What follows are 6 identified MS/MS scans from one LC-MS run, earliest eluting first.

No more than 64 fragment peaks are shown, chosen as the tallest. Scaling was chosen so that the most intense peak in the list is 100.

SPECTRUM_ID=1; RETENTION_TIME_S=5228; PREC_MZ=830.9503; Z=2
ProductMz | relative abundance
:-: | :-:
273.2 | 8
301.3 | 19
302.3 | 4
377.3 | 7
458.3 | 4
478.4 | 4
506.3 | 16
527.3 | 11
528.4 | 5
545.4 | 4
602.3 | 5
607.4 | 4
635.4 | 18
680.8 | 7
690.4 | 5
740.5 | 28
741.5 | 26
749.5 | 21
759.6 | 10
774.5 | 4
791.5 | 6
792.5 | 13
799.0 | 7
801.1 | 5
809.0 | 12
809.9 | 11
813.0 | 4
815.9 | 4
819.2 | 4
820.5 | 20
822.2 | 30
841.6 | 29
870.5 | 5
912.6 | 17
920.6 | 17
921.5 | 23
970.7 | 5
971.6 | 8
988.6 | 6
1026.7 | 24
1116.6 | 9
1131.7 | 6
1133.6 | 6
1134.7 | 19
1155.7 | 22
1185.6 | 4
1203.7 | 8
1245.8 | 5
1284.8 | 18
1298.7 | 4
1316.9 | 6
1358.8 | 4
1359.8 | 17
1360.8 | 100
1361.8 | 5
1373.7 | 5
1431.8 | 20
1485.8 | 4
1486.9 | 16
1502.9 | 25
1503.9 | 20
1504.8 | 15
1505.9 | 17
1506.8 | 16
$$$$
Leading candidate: [+229.1629]-FEENAPAQSIGIR (high)
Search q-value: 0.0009; Protein: [F-actin]-monooxygenase MICAL3 (MICAL3, Q7RTP6); Measured neutral mass: 1659.886 Da; Order not shown by the fragments: P6-A7
Peak annotations: 377.3 -> b1, 458.3 -> y4, 478.4 -> a2, 506.3 -> b2, 527.3 -> y5-18, 545.4 -> y5, 607.4 -> a3, 635.4 -> b3, 749.5 -> b4, 792.5 -> a5, 820.5 -> b5, 822.2 -> precursor-18^2, 841.6 -> y8, 912.6 -> y9, 970.7 -> b7-18, 971.6 -> b7-17, 988.6 -> b7, 1026.7 -> y10, 1116.6 -> b8, 1155.7 -> y11, 1185.6 -> b9-18, 1203.7 -> b9, 1284.8 -> y12, 1298.7 -> b10-18, 1316.9 -> b10, 1373.7 -> b11, 1486.9 -> b12

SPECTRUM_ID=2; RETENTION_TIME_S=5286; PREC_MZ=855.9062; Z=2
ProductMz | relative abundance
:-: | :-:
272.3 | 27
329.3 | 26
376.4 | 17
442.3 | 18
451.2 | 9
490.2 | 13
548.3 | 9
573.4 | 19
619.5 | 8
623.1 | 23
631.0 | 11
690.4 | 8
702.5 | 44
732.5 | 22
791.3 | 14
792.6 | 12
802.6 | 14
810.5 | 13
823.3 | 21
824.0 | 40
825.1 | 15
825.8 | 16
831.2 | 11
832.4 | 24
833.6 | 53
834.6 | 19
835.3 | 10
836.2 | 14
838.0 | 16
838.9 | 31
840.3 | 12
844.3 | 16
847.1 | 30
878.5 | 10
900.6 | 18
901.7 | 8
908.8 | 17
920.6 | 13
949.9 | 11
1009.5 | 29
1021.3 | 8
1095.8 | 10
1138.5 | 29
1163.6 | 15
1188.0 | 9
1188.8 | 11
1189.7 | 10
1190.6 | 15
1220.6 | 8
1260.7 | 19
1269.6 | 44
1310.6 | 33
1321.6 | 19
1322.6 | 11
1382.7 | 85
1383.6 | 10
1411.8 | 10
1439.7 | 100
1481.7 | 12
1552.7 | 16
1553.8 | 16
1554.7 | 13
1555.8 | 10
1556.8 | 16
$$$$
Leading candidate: [+229.1629]-VIMEMSTC[+57.0215]EEPR (high)
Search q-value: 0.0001; Protein: Bridge-like lipid transfer protein family member 3B (BLTP3B, A0JNW5); Measured neutral mass: 1709.798 Da; Order not shown by the fragments: C8-E9, P11-R12
Peak annotations: 272.3 -> y2, 329.3 -> b1, 442.3 -> b2, 573.4 -> b3, 690.4 -> y5, 702.5 -> b4, 791.3 -> y6, 833.6 -> b5, 834.6 -> b5 M+1, 847.1 -> precursor-18^2, 878.5 -> y7, 920.6 -> b6, 1009.5 -> y8, 1138.5 -> y9, 1163.6 -> b8-18, 1269.6 -> y10, 1310.6 -> b9, 1382.7 -> y11, 1383.6 -> y11 M+1, 1439.7 -> b10

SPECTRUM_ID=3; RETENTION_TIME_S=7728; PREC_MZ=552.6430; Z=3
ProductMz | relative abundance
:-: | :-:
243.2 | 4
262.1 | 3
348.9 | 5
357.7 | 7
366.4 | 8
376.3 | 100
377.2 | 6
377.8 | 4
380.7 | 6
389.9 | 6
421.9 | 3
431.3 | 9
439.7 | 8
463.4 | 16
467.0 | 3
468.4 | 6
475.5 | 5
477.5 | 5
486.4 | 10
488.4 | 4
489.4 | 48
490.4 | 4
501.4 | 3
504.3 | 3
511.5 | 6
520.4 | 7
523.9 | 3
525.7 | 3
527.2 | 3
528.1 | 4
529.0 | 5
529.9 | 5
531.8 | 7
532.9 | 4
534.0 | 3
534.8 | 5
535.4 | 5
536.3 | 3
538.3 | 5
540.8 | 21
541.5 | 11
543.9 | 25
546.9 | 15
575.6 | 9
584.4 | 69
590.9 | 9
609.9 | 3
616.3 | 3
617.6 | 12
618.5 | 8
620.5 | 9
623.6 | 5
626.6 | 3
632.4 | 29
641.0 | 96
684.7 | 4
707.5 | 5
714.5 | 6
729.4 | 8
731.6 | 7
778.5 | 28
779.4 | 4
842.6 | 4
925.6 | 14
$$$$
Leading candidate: [+229.1629]-EGGFSAFNQLK[+229.1629] (high)
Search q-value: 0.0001; Protein: Mitochondrial inner membrane m-AAA protease component paraplegin (SPG7, Q9UQ90); Measured neutral mass: 1654.907 Da; Order not shown by the fragments: E1-F4
Peak annotations: 366.4 -> y4^2, 376.3 -> y1, 377.2 -> y1 M+1, 439.7 -> y5^2, 463.4 -> b7^2, 475.5 -> y6^2, 489.4 -> y2, 490.4 -> y2 M+1, 520.4 -> b8^2, 546.9 -> precursor-18^3, 575.6 -> b9-18^2, 584.4 -> b9^2, 617.6 -> y3, 620.5 -> b4, 641.0 -> b10^2, 707.5 -> b5, 731.6 -> y4, 778.5 -> b6, 779.4 -> b6 M+1, 925.6 -> b7

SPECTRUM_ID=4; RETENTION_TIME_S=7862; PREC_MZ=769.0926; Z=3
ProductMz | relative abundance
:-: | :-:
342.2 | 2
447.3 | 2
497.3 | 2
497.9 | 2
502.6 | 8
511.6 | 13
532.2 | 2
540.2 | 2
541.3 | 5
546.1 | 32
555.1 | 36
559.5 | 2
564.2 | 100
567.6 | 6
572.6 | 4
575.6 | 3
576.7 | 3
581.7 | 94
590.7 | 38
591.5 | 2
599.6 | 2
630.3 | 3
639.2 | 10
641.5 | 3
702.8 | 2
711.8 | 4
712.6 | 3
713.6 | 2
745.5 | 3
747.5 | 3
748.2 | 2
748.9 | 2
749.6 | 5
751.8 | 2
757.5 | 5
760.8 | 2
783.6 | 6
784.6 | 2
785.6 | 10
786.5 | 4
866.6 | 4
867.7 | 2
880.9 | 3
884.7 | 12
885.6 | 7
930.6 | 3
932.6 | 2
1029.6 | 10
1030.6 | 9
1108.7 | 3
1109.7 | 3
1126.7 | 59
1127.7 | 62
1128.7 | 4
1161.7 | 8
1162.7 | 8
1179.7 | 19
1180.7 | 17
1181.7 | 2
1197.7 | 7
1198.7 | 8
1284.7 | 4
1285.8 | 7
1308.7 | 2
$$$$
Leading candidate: [+229.1629]-INLAAATHSAPPFPAAVGSQR (high)
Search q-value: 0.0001; Protein: PH and SEC7 domain-containing protein 4 (PSD4, Q8NDX1); Measured neutral mass: 2304.256 Da; Order not shown by the fragments: I1-A4, P14-V17, G18-R21
Peak annotations: 447.3 -> y4, 502.6 -> b8-18^2 or y15-18^3, 511.6 -> b8^2, 555.1 -> b9^2, 564.2 -> y11^2, 581.7 -> b10-18^2, 590.7 -> b10^2, 639.2 -> b11^2, 641.5 -> b4, 712.6 -> b5, 783.6 -> b6, 784.6 -> b6 M+1, 785.6 -> y8, 786.5 -> y8 M+1, 866.6 -> b7-18, 884.7 -> b7, 885.6 -> b7 M+1, 932.6 -> y9, 1029.6 -> y10, 1108.7 -> b9, 1126.7 -> y11, 1161.7 -> b10-18, 1179.7 -> b10, 1180.7 -> b10 M+1, 1197.7 -> y12, 1284.7 -> y13

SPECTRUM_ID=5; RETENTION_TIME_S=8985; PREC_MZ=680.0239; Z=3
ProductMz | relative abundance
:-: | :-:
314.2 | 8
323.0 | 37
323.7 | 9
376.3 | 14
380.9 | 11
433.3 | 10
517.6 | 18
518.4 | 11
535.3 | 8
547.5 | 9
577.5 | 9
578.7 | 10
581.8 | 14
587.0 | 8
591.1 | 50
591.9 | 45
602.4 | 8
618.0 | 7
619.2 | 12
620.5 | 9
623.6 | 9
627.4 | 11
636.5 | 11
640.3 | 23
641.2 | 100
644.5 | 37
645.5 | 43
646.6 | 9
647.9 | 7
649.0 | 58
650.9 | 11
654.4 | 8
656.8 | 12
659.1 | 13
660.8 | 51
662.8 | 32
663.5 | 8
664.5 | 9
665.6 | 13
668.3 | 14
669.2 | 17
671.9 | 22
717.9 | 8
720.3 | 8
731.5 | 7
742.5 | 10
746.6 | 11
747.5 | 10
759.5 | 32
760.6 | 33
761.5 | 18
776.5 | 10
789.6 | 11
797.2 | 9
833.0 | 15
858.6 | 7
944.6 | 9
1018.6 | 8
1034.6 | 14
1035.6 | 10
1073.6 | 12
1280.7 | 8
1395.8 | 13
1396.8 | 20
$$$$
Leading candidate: [+229.1629]-AM[+15.9949]IEVEDFVDPNGK[+229.1629] (fairly high)
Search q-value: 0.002; Protein: Golgi-specific brefeldin A-resistance guanine nucleotide exchange factor 1 (GBF1, Q92538); Measured neutral mass: 2037.050 Da; Order not shown by the fragments: A1-V5, E6-D7
Peak annotations: 323.0 -> y4^2, 376.3 -> y1, 433.3 -> y2, 517.6 -> b7^2, 547.5 -> y3, 591.1 -> b8^2, 627.4 -> y4-17, 640.3 -> b9^2, 644.5 -> y4, 742.5 -> y5-17, 746.6 -> b11^2, 759.5 -> y5, 789.6 -> b5, 858.6 -> y6

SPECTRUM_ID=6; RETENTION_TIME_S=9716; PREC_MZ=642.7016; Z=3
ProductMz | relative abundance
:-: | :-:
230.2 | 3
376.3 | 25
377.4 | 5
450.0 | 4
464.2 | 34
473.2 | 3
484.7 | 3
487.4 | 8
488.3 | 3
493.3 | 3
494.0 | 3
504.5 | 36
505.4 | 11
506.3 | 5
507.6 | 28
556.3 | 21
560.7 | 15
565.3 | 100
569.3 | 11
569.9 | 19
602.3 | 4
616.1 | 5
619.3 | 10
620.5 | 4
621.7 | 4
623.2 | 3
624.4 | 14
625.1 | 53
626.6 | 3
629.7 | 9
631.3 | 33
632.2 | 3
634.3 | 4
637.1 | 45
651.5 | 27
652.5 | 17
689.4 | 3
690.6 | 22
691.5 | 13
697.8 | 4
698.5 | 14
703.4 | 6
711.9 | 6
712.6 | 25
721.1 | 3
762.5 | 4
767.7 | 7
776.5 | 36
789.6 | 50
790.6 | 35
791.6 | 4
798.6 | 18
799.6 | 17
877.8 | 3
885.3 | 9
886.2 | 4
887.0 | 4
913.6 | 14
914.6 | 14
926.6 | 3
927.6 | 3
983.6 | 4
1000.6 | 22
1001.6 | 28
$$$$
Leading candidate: [+229.1629]-YILAVHSDFFQK[+229.1629] (high)
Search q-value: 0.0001; Protein: Inhibitor of Bruton tyrosine kinase (IBTK, Q9P2D0); Measured neutral mass: 1925.083 Da; Order not shown by the fragments: Y1-A4
Peak annotations: 376.3 -> y1, 377.4 -> y1 M+1, 464.2 -> b6^2, 487.4 -> y2-17, 504.5 -> y2, 505.4 -> y2 M+1, 507.6 -> b7^2, 565.3 -> b8^2, 569.3 -> y7^2, 619.3 -> y8^2 or b3, 629.7 -> b9-18^2, 637.1 -> precursor-18^3, 651.5 -> y3, 690.6 -> b4, 789.6 -> b5, 798.6 -> y4, 913.6 -> y5, 926.6 -> b6, 983.6 -> y6-17, 1000.6 -> y6

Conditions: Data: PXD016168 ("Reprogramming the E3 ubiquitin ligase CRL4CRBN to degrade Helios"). Sample source (organism): Homo sapiens. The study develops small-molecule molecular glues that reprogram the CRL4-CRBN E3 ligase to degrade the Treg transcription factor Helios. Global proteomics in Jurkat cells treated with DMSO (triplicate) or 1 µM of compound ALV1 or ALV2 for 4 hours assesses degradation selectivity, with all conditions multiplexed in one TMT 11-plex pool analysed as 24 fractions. Recorded for this sample: run type: fraction series; strain: Jurkat; material: cells; health: T-cell acute lymphoblastic leukemia cell line; time: 4 hours; tmt channels: vehicle (DMSO) x3, ALV1 1 µM, ALV2 1 µM; fraction: 21. The peptides come from proteins digested with trypsin. The measurements used Orbitrap Fusion Lumos as the mass spectrometer and CID for fragmentation. Fragments were measured at unit resolution, so match them within 0.5 m/z.